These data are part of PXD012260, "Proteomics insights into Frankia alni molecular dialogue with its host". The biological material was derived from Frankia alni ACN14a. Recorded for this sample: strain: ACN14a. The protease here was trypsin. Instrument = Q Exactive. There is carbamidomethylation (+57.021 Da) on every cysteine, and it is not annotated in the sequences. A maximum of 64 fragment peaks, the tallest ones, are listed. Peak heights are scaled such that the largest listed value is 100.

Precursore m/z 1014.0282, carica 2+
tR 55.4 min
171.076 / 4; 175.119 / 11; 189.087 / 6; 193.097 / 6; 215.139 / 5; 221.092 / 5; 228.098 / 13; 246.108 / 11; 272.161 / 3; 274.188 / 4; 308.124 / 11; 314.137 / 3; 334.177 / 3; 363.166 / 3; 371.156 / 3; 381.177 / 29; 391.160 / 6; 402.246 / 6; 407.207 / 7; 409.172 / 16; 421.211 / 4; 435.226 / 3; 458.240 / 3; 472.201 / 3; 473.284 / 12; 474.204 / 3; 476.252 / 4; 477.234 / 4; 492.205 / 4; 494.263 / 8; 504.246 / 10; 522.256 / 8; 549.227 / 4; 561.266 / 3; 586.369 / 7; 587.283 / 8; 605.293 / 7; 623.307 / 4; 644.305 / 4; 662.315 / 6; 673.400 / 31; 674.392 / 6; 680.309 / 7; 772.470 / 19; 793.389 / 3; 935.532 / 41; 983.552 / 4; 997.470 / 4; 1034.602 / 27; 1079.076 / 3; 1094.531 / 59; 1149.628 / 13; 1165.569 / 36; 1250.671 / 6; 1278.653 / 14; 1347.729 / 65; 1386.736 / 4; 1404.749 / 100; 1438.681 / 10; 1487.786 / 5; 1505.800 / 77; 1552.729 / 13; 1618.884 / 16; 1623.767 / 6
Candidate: TSGYLTGPTDVYVSLAQVR - 0.99
Modifications: none
Chemical formula: C90H143N23O30
Precursor error: +2.3 ppm
Explained intensity: 75%
Bond coverage: 17 of 18
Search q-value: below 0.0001
Protein: Transcription termination factor Rho (rho, Q0RD98)
Species: Frankia alni
Ions assigned: 175.119 y1 +R; 274.188 y2 +V; 402.246 y3 +Q; 473.284 y4 +A; 586.369 y5 +L; 673.400 y6 +S; 772.470 y7 +V; 935.532 y8 +Y; 1034.602 y9 +V; 1149.628 y10 +D; 1250.671 y11 +T; 1347.729 y12 +P; 1404.749 y13 +G; 1505.800 y14 +T; 1618.884 y15 +L; 189.087 b2 +TS; 246.108 b3 +G; 409.172 b4 +Y; 522.256 b5 +L; 623.307 b6 +T; 1386.736 y13-H2O; 1487.786 y14-H2O; 171.076 b2-H2O; 228.098 b3-H2O; 391.160 b4-H2O; 504.246 b5-H2O; 605.293 b6-H2O; 662.315 b7-H2O; 381.177 a4; 494.263 a5; 193.097 int GY-CO; 215.139 int LT; 221.092 int GY; 272.161 int LTG; 308.124 int SGY; 314.137 int PTD; 334.177 int GYL; 371.156 int GPTD; 421.211 int SGYL; 435.226 int GYLT; 477.234 int DVYV
Apparently also in the isolation window: FGVTANCIAPGFIASDMTR (2+), giving 407.207 y3; 476.252 b5; 793.389 y7; 1094.531 y10; 1165.569 y11; 1278.653 y12; 1438.681 y13; 1552.729 y14; 1623.767 y15